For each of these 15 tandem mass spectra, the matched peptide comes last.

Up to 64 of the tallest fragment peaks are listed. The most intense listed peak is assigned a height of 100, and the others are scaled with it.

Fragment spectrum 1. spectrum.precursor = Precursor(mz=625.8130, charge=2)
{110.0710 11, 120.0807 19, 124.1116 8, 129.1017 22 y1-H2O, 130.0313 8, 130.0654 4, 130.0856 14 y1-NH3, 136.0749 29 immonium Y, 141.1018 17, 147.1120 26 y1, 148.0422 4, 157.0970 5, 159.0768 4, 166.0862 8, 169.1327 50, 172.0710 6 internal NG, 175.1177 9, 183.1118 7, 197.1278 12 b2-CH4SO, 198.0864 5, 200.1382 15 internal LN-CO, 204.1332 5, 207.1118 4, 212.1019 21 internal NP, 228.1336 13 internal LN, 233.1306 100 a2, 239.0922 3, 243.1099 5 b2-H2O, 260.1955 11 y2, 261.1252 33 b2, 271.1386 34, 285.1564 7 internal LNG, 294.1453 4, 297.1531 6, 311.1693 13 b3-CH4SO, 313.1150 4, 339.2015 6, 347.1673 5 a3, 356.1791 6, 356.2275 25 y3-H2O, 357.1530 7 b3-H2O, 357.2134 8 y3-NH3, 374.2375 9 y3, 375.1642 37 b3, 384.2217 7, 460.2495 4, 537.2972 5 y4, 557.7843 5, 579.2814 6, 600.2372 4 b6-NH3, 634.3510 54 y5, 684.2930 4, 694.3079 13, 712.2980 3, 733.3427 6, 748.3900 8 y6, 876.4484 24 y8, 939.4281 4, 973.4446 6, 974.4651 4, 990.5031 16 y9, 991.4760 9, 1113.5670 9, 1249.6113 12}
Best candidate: M[Oxidation]LNGANPYNIK
Match probability: 99%
Also possible: none
Precursor mass error: -0.8 ppm; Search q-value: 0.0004; Order not fixed by the main ion series: M1-L2, G4-A5

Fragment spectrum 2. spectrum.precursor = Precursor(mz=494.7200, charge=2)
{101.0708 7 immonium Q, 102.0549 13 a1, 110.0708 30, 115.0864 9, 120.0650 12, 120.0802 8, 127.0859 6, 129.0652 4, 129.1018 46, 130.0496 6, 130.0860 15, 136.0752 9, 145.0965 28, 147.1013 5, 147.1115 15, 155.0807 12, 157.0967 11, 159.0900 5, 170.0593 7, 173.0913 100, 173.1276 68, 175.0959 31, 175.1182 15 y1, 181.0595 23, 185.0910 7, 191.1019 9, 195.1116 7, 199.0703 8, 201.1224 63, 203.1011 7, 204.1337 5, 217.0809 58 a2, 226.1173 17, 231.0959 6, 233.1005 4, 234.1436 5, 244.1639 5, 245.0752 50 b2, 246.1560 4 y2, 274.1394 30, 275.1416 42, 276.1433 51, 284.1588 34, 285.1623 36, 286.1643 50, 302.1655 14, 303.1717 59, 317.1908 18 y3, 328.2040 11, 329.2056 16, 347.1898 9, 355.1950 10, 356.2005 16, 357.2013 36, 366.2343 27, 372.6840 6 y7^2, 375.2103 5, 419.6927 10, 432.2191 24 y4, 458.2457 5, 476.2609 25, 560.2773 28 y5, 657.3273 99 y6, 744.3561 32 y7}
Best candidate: EDSPQDAAR
Match probability: 99%
Also possible: none
Precursor mass error: -0.3 ppm; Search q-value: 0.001; Order not fixed by the main ion series: E1-D2

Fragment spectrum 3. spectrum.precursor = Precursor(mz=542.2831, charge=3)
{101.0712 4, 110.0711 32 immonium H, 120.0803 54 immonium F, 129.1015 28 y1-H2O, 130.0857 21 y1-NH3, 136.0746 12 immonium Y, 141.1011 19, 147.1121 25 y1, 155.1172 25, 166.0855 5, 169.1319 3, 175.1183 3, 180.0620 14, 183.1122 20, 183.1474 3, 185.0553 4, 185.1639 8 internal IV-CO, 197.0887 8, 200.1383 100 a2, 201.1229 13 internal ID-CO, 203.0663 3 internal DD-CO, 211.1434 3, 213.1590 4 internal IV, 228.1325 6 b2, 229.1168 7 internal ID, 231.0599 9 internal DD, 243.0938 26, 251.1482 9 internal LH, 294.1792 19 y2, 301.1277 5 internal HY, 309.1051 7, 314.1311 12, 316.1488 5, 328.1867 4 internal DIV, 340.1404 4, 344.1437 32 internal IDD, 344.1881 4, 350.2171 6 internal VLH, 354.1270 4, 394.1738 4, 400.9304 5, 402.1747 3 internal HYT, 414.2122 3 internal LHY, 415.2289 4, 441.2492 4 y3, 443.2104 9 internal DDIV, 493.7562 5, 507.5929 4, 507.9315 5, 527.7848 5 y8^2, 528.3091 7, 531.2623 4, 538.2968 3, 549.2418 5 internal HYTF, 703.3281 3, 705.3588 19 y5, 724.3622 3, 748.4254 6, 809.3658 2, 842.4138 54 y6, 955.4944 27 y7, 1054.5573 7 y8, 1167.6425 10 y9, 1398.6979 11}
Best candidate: NIDDIVLHYTFFK
Match probability: 99%
Also possible: none
Precursor mass error: -1.4 ppm; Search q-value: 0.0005; Order not fixed by the main ion series: N1-I2, Y9-T10

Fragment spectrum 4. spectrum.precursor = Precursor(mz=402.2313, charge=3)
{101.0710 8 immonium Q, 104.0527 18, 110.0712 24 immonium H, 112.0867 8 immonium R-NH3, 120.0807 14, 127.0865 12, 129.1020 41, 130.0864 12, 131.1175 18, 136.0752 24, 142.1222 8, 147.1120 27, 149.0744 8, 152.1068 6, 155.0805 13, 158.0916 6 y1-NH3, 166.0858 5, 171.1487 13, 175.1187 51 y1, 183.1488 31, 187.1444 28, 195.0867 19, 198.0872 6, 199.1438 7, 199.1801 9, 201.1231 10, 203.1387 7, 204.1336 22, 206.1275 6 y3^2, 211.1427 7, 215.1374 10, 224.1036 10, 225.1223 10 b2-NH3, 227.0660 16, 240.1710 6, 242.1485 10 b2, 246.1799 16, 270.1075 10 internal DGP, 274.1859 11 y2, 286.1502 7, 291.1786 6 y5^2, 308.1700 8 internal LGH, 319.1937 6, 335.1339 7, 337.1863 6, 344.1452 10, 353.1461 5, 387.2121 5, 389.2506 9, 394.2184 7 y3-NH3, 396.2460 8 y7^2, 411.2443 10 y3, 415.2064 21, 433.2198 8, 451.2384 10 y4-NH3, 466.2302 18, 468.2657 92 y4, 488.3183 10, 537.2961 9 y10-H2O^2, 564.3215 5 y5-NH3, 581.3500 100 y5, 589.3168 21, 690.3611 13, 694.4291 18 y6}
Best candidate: LQDGPILGHVR
Match probability: 99%
Also possible: none
Precursor mass error: -0.3 ppm; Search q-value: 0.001; Order not fixed by the main ion series: L1-Q2, D3-G4

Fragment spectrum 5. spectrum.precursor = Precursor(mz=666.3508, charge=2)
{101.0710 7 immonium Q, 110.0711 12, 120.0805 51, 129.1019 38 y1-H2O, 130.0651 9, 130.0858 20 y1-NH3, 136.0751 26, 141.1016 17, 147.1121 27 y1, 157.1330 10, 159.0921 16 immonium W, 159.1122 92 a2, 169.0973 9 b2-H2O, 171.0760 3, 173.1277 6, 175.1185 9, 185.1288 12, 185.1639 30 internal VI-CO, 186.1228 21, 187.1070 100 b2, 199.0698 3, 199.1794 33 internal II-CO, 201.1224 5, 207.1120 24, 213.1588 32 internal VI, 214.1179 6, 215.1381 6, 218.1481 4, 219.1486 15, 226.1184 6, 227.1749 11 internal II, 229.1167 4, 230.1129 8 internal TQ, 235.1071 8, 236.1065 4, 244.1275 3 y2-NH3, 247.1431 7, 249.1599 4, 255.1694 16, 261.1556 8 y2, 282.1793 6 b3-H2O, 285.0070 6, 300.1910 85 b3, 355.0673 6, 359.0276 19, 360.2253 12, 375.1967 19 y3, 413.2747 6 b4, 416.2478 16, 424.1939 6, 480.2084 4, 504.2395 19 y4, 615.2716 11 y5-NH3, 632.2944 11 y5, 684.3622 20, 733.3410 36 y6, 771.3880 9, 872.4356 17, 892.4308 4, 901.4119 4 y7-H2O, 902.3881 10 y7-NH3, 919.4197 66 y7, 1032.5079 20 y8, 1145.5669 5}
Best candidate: SVIIWTQENNK
Match probability: 99%
Also possible: none
Precursor mass error: -0.8 ppm; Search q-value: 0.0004; Order not fixed by the main ion series: S1-V2

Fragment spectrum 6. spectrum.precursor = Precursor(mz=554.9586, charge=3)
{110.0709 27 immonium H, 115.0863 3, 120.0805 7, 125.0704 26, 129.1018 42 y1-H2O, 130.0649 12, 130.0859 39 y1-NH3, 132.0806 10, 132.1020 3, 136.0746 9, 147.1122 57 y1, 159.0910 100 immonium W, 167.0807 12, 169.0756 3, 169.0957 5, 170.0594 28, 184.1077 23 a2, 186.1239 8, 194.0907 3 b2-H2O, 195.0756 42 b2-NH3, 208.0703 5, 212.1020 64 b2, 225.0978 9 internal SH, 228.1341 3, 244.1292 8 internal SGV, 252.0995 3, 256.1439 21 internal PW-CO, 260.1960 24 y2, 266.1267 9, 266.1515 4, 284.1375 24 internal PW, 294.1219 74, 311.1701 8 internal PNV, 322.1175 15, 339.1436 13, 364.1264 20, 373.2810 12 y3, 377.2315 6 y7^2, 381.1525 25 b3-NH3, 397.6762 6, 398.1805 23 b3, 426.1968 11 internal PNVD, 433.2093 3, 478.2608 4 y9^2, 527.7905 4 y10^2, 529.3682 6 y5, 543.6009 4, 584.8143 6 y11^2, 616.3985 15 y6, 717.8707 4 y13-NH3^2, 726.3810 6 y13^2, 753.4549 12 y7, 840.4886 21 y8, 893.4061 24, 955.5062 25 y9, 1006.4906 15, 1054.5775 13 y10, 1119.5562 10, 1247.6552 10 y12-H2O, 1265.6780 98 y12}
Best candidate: NPWPNVDSHSGVLLK
Match probability: 99%
Also possible: none
Precursor mass error: +0.9 ppm; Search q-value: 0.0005; Order not fixed by the main ion series: N1-P2, G11-V12

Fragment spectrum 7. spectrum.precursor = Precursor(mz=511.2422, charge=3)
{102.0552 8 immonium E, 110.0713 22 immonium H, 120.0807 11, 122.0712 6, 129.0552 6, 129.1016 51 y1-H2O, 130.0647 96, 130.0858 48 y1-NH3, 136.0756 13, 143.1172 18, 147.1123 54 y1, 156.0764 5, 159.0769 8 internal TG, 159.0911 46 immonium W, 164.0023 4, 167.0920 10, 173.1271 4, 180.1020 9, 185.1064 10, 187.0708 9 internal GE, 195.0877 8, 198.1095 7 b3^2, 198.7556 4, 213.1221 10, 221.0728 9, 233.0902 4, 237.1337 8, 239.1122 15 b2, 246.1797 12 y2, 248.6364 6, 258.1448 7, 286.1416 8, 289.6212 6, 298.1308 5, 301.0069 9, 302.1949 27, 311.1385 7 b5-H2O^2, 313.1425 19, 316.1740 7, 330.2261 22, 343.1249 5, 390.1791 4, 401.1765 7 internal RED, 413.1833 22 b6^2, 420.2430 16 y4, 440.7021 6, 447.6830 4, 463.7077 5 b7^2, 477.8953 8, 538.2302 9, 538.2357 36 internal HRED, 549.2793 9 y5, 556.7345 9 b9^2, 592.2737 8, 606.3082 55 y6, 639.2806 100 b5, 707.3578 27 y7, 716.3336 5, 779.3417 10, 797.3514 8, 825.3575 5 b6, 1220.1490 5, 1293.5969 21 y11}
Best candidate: THREDWTGESSVK
Match probability: 99%
Also possible: none
Precursor mass error: -1.0 ppm; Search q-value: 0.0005; Order not fixed by the main ion series: T1-H2, E4-D5

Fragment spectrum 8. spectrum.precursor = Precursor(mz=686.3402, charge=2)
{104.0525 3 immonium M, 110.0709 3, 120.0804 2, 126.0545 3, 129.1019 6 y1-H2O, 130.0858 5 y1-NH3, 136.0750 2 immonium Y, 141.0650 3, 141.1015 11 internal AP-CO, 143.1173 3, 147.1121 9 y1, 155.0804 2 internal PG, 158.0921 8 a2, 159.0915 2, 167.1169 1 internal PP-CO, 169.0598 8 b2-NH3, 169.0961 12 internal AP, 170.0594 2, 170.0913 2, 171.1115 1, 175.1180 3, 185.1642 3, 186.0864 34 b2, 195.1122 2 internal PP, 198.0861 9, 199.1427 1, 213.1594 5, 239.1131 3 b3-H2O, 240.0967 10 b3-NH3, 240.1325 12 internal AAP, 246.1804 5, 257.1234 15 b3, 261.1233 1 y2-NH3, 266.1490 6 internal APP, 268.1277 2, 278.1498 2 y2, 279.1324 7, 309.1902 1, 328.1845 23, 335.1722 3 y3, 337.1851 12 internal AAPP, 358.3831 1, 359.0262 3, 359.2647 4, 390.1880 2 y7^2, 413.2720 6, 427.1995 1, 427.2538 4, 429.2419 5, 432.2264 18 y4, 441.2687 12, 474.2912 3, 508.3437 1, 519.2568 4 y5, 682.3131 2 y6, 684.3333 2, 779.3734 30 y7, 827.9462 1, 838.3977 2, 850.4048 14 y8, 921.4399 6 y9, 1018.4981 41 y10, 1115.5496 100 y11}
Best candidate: NAAPPAAPYSPGMK
Match probability: 99%
Also possible: none
Precursor mass error: +0.4 ppm; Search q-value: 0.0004; Order not fixed by the main ion series: N1-A2

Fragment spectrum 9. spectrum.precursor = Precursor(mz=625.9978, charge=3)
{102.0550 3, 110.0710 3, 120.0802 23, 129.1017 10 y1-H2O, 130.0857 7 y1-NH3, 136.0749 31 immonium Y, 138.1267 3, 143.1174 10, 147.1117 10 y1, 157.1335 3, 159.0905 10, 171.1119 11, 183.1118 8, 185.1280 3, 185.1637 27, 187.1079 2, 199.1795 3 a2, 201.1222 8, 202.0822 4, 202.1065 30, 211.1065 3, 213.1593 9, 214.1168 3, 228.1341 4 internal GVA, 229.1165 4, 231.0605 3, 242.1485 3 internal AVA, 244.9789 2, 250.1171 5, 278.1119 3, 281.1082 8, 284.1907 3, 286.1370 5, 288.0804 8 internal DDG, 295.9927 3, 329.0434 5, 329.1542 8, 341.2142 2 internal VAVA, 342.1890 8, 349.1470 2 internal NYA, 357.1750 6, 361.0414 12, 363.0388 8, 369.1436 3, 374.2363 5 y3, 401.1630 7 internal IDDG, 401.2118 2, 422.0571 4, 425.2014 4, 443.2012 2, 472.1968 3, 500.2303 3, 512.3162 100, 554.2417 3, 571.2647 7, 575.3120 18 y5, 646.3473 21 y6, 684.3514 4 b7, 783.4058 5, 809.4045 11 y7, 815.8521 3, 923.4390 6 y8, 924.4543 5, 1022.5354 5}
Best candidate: LIDDGVAVAVNYASNNIK
Match probability: 90%
Also possible: none
Precursor mass error: -1.2 ppm; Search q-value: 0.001; Order not fixed by the main ion series: L1-A7, V8-V10, S14-N15, N16-I17

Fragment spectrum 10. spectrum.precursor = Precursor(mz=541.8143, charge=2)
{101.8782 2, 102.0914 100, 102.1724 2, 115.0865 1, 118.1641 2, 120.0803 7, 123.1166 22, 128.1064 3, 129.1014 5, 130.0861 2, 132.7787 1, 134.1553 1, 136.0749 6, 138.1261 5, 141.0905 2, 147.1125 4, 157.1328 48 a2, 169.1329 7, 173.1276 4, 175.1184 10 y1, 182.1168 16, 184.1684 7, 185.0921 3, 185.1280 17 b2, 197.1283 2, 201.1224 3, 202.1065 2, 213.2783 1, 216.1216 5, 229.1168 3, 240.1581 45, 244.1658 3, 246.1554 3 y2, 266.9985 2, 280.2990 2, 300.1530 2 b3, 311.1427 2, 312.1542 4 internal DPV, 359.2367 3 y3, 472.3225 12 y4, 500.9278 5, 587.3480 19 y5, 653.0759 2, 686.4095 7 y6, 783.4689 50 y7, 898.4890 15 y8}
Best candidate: AIDPVDLIAR
Match probability: 99%
Also possible: none
Precursor mass error: +0.8 ppm; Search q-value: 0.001; Order not fixed by the main ion series: A1-I2

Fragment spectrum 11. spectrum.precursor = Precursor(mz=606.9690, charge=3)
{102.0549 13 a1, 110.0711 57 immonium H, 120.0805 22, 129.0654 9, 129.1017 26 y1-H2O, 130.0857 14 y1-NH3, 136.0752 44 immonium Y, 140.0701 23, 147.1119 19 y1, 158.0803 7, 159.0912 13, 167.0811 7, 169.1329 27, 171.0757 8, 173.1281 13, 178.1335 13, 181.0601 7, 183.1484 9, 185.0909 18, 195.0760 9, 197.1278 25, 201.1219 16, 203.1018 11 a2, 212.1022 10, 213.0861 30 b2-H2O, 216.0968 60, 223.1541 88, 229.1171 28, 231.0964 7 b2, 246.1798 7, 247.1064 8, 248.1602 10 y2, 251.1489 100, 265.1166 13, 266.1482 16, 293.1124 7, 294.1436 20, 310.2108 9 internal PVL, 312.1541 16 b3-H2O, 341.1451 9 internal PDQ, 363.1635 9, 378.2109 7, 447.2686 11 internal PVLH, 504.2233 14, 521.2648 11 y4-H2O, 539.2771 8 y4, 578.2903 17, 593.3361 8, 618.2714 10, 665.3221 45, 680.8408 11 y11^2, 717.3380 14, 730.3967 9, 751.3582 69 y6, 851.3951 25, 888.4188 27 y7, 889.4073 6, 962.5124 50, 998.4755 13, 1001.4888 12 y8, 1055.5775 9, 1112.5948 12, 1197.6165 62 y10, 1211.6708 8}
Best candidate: ETVEYPVLHPDQYTK
Match probability: 99%
Also possible: none
Precursor mass error: +0.9 ppm; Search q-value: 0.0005; Order not fixed by the main ion series: E1-T2, V3-E4, P6-V7, P10-D11, Q12-Y13

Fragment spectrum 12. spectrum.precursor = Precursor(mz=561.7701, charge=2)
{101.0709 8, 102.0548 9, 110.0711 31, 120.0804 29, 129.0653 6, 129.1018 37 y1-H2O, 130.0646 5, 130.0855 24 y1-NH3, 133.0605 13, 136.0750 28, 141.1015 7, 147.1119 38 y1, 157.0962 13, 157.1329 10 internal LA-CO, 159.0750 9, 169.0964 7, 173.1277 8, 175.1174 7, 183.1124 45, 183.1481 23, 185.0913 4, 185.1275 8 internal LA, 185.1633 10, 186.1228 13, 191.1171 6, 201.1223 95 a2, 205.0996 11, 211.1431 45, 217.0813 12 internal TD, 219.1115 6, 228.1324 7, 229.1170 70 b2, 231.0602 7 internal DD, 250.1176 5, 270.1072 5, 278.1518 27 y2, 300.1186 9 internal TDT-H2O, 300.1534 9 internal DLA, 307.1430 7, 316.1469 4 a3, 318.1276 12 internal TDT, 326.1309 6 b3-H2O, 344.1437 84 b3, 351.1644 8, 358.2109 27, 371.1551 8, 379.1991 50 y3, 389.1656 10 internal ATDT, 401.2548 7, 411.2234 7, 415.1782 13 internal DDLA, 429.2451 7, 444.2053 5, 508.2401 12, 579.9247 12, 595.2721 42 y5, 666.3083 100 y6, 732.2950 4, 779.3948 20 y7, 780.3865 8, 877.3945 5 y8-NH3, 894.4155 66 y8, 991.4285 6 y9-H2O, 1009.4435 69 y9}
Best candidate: IDDLATDTMK
Match probability: 99%
Also possible: none
Precursor mass error: -1.6 ppm; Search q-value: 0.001; Order not fixed by the main ion series: T6-D7

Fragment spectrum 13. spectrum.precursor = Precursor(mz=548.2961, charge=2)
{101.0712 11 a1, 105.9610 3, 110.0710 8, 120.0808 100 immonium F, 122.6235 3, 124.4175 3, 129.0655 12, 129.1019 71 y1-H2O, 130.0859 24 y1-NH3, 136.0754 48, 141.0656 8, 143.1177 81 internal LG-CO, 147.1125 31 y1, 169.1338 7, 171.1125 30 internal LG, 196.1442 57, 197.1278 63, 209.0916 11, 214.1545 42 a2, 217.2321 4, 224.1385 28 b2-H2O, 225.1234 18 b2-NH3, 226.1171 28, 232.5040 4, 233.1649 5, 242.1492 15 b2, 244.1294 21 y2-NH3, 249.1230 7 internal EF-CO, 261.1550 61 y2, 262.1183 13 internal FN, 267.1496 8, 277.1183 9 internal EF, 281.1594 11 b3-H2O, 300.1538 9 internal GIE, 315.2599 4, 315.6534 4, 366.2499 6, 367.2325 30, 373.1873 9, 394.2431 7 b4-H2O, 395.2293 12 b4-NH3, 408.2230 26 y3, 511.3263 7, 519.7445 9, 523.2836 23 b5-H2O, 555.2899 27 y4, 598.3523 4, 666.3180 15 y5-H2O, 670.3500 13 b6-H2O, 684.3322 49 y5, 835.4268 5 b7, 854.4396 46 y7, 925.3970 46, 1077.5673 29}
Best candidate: QLGIEFFNK
Match probability: 99%
Also possible: none
Precursor mass error: +1.5 ppm; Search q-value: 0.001; Order not fixed by the main ion series: Q1-L2, G3-I4

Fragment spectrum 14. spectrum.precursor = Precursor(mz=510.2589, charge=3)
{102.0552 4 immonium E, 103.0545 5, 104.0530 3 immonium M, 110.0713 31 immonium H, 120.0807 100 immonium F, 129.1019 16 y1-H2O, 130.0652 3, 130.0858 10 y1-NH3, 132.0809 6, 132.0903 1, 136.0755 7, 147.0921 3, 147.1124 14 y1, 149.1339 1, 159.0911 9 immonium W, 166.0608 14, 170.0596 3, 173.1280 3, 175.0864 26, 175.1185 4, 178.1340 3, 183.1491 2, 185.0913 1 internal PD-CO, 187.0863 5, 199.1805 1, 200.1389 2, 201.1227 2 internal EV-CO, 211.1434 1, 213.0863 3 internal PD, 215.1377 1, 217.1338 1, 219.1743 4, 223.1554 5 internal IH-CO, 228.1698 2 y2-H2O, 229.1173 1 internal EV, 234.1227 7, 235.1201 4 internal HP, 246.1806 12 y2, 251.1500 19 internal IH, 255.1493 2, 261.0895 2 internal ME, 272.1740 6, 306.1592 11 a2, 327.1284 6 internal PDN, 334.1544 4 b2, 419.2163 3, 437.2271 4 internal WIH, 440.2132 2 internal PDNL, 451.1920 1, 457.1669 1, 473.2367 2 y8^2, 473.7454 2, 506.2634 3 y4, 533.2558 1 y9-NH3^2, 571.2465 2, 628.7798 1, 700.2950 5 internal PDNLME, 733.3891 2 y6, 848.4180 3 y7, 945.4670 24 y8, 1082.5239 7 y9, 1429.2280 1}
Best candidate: FWIHPDNLMEVK
Match probability: 98%
Also possible: none
Precursor mass error: +0.3 ppm; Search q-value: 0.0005; Order not fixed by the main ion series: F1-W2, N7-L8, M9-E10

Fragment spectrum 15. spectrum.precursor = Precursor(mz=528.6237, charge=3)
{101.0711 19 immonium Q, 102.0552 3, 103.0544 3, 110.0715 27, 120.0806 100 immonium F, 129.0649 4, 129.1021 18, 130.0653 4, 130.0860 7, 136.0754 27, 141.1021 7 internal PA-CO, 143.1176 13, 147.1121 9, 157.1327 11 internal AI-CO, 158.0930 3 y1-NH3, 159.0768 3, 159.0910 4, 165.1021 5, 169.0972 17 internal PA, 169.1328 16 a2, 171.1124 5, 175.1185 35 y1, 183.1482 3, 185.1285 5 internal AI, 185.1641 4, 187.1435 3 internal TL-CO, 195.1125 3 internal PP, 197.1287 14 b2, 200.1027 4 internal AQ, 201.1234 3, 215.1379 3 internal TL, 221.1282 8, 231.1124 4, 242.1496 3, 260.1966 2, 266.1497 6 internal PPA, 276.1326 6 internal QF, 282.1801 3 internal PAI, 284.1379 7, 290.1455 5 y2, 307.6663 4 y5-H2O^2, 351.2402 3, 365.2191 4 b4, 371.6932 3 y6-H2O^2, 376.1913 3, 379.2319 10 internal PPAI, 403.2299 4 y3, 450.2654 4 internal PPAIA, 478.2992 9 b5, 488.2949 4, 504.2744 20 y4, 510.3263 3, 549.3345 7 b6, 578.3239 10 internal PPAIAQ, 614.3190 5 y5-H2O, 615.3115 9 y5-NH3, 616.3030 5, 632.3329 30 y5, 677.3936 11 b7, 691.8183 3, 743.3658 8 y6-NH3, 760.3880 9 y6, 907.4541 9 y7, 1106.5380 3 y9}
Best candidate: VPPAIAQFQQTLDR
Match probability: 99%
Also possible: none
Precursor mass error: +1.6 ppm; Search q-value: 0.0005; Order not fixed by the main ion series: V1-P2, P3-A4

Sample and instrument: The material is from Saccharomycopsis capsularis. The study asks whether the conserved tRNA-Leu(CAG) gene of Saccharomycopsis yeasts causes CUG codons to be read as leucine as well as serine, particularly in meiosis and sporulation genes. This dataset holds shotgun proteomics of sporulating Saccharomycopsis capsularis strain CBS 5064 cultures, searched for CUG-site amino acid identity. Cells scraped from sporulation plates; PreOmics iST lysis, reduction, alkylation, LysC/trypsin digestion, with or without iST fractionation; C18 nanoLC (60 or 180 min) on Q Exactive, data-dependent top-12 HCD. For digestion, trypsin was used. The data come from Q Exactive. Fragment m/z values are singly charged equivalents where a charge could be assigned, and as recorded otherwise.